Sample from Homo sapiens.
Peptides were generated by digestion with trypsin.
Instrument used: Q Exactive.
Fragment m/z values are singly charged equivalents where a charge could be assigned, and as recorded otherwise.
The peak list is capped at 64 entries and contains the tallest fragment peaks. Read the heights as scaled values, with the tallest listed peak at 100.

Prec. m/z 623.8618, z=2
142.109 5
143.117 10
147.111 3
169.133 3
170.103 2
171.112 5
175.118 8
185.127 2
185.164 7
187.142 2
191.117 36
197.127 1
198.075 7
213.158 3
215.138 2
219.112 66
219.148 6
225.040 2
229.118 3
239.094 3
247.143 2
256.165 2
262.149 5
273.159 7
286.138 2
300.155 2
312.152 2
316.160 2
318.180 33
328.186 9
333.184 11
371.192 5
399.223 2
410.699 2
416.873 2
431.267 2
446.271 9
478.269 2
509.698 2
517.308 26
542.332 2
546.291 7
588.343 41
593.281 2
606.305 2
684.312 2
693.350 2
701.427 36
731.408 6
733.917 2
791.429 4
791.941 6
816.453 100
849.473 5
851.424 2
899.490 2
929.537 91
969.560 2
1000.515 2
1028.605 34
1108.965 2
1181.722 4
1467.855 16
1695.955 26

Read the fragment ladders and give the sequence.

Converting the precursor at m/z 623.8618 (2+) to neutral mass gives 1245.709 Da.

With water plus a proton (19.018) as the starting point, the y ladder from the C-terminus reads:
y1 175.118: +156.100 = R
y2 262.149: +87.031 = S
y3 333.184: +71.035 = A
y4 446.271: +113.087 = L/I
y5 517.308: +71.037 = A
y6 588.343: +71.035 = A
y7 701.427: +113.084 = L/I
y8 816.453: +115.026 = D
y9 929.537: +113.084 = L/I
y10 1028.605: +99.068 = V
Remaining mass between the last y ion and MH+: 218.11 = a gap (could be A + F, in either order)

Take a proton (1.007) as the start and read the b series from the N-terminus:
b2 219.112: +218.105 = a gap (could be A + F, in either order)
b3 318.180: +99.068 = V
b4 431.267: +113.087 = L/I
b5 546.291: +115.024 = D

Sequence with mass gaps: <218.105>VLDLAALASR. Mass does not tell L from I, so L stands for either.

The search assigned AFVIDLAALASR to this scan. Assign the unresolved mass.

The gap of 218.105 is AF, calculated 218.106.
Peptide mass: 1245.708 Da (calculated).

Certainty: 0.99
Fragment annotation:
175.118,y1 +R
262.149,y2 +S
333.184,y3 +A
446.271,y4 +L
517.308,y5 +A
588.343,y6 +A
701.427,y7 +L
816.453,y8 +D
929.537,y9 +I
1028.605,y10 +V
219.112,b2 +AF
318.180,b3 +V
431.267,b4 +I
546.291,b5 +D
316.160,y3-NH3
191.117,a2
185.127,LA internal
185.164,VI-CO internal
213.158,VI internal
219.148,FV-CO internal
229.118,ID internal
247.143,FV internal
256.165,LAA internal
300.155,DLA internal
328.186,VID internal
371.192,DLAA internal